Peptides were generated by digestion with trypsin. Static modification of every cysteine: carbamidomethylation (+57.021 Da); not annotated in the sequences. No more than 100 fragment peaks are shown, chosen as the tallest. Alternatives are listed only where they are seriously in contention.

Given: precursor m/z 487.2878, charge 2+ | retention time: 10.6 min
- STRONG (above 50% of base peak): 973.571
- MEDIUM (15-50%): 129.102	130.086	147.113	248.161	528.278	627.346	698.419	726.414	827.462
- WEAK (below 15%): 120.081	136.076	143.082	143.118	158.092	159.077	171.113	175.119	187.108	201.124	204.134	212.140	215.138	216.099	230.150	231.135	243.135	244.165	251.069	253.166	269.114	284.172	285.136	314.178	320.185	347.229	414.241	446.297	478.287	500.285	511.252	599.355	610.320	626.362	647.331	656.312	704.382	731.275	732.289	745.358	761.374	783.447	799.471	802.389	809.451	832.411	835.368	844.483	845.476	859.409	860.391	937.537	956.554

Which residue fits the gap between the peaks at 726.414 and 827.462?
A gap of 101.048 fits threonine (T), residue mass 101.048.

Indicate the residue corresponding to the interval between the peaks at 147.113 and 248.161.
Taking the difference yields 101.048, in agreement with threonine (T), residue mass 101.048.

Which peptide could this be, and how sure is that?
LREEVVTK
Assignment confidence: 99%

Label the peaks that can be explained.
y(1)-H2O (129.102); y(1)-NH3 (130.086); y(1) (147.113); internal-VT (201.124); y(4)-NH3^2 (215.138); y(2)-H2O (230.150); y(2)-NH3 (231.135); y(2) (248.161); b(2)-NH3 (253.166); b(5)^2 (314.178); y(3) (347.229); y(4) (446.297); prec-H2O^2 (478.287); a(4) (500.285); b(4)-NH3 (511.252); b(4) (528.278); a(5) (599.355); b(5)-NH3 (610.320); b(5) (627.346); a(6) (698.419); y(6) (704.382); b(6) (726.414); a(7) (799.471); b(7)-H2O (809.451); b(7) (827.462); prec (973.571)

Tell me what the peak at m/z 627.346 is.
What appears at m/z 627.346 is b(5), namely the first 5 residues (LREEV), charge 1+.

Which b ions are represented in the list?
b4, b5, b6 and b7.

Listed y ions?
y1, y2, y3, y4 and y6.

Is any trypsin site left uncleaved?
Total missed: 1 (after R2).